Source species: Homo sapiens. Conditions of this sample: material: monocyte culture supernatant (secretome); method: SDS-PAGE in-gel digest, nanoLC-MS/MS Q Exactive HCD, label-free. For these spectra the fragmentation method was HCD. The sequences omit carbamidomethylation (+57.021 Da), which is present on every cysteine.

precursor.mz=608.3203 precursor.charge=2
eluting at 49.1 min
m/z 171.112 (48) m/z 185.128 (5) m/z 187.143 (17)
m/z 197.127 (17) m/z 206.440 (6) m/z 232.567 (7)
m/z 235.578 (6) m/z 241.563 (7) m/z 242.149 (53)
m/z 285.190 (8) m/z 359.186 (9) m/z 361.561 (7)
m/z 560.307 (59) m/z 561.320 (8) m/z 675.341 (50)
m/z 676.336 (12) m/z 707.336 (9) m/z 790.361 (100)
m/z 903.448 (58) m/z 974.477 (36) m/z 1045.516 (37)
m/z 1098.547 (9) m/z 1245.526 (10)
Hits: unknown
Measured neutral mass: 1214.626 Da